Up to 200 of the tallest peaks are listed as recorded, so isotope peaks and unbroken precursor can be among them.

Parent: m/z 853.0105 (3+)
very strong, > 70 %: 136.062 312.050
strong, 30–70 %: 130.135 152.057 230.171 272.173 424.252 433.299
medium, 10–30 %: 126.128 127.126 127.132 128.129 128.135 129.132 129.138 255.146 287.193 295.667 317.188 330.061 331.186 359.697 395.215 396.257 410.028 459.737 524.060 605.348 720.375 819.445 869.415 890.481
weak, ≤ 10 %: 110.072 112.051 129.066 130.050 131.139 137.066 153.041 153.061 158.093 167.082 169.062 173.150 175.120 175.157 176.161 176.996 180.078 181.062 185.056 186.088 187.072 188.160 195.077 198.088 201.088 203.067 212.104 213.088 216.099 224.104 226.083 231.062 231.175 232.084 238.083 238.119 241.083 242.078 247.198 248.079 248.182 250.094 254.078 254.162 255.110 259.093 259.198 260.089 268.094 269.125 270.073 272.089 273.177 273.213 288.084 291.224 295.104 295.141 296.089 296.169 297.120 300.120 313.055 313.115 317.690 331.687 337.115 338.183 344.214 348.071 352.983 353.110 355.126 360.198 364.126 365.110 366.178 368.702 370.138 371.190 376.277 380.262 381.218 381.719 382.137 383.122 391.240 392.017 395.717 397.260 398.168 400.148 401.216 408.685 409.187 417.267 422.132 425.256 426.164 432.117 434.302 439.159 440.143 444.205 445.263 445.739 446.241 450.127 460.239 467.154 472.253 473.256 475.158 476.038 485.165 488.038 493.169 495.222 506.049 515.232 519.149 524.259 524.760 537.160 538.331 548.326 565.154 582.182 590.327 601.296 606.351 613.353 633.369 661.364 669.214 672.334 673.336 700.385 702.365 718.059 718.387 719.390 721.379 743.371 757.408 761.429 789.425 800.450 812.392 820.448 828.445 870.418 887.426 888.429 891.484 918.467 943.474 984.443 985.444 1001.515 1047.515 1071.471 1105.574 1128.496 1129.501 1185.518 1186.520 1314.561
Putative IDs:
1. [TMT6plex]-GHPS[Phospho]AGAEEEGGSDGS[Phospho]AAEAEPR: 95%
PTMs: a TMT 6/10/11-plex tag on the N-terminus, phosphorylation on S4 and phosphorylation on S16; Chemical formula: C93[13C]4H152N29[15N]O47P2; Calculated mass: 2556.0006 Da; Precursor mass error: +3.5 ppm; Share of listed intensity explained: 40%; Bonds covered: 11 of 22; Protein: Eukaryotic translation initiation factor 3 subunit B (Eif3b, Q8JZQ9); Protein's organism: Mus musculus; Precursor neutral mass: 2556.010 Da; Stretches of unproven order: P3-G6, E8-S16
Explained peaks: imm(H) (110.072), reporter (126.128), reporter (127.126), reporter (127.132), reporter (128.129), reporter (128.135), reporter (129.132), reporter (129.138), reporter (130.135), reporter (131.139), y1-NH3 (158.093), y1 (175.120), tag ion (230.171), tag ion iso1 (231.175), internal GSD-H2O (242.078), y2-H2O (254.162), y2-NH3 (255.146), a1 (259.198), internal GSD (260.089), y2 (272.173), y2 iso1 (273.177), b1 (287.193), b4-H3PO4(2+) (295.667), b4-H3PO4(2+) iso1 (296.169), b5-H3PO4(2+) (331.186), b5-H3PO4(2+) iso1 (331.687), b6-H3PO4(2+) (359.697), b6-H3PO4(2+) iso1 (360.198), b7-H3PO4(2+) (395.215), b7-H3PO4(2+) iso1 (395.717), a2 (396.257), a2 iso1 (397.260), y3 (401.216), b6(2+) (408.685), b6(2+) iso1 (409.187), b2 (424.252), b2 iso1 (425.256), b7(2+) (444.205), b8-H3PO4(2+) (459.737), b8-H3PO4(2+) iso1 (460.239), y4 (472.253), y4 iso1 (473.256), b9-H3PO4(2+) (524.259), b9-H3PO4(2+) iso1 (524.760), b4-H3PO4 (590.327), y5 (601.296), b5-H3PO4 (661.364), y6 (672.334), y6 iso1 (673.336), b6-H3PO4 (718.387), b6-H3PO4 iso1 (719.390), y7 (743.371), b7-H3PO4 (789.425), y8-H3PO4 (812.392), b8-H3PO4 (918.467), y10-H3PO4 (984.443), y10-H3PO4 iso1 (985.444), b9-H3PO4 (1047.515), y11-H3PO4 (1071.471), y12-H3PO4 (1128.496), y12-H3PO4 iso1 (1129.501), y13-H3PO4 (1185.518), y13-H3PO4 iso1 (1186.520), y14-H3PO4 (1314.561)

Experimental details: Species: Mus musculus. Islet proteins digested, TMT labeled, sequential TiO2 enrichment of phosphopeptides and formerly sialylated N-linked glycopeptides; LC-MS/MS on Orbitrap Fusion Lumos and Q Exactive HF. Recorded for this sample: strain: C57BL/6J; material: pancreatic islets.